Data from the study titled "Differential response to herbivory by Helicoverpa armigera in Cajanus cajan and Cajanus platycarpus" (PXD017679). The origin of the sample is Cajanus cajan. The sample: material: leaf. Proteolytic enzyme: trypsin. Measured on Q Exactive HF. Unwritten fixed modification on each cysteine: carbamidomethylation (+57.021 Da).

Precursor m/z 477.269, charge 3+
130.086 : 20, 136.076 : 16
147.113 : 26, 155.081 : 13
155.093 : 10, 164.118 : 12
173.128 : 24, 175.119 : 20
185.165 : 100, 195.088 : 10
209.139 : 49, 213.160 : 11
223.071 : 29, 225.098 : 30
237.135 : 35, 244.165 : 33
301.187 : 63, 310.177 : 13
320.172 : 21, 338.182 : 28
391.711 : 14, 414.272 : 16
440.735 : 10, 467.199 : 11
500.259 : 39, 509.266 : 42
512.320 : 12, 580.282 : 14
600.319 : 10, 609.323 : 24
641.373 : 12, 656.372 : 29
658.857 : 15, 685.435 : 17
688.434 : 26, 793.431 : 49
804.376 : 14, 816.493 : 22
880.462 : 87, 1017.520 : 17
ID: LVSLHSHNQIGPK
Estimated probability: 0.99
Modifications: none
Formula: C63H104N20O18
Calculated mass: 1428.7837 Da
Bond coverage: 10 of 12
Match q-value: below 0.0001
Taxon: Cajanus cajan
Observed mass: 1428.785 Da
Residues whose order the peaks leave open: S3-L4, N8-Q9
Fragment matches: 147.113 (y1), 244.165 (y2), 301.187 (y3), 414.272 (y4), 656.372 (y6), 793.431 (y7), 880.462 (y8), 440.735 (y8 2+), 1017.520 (y9), 509.266 (y9 2+), 609.323 (y11 2+), 658.857 (y12 2+), 213.160 (b2), 130.086 (y1-NH3), 600.319 (y11-H2O 2+), 500.259 (b9-NH3 2+), 185.165 (a2), 155.081 (int. GP), 225.098 (int. HS), 320.172 (int. SLH-H2O), 338.182 (int. SLH), 467.199 (int. SHNQ)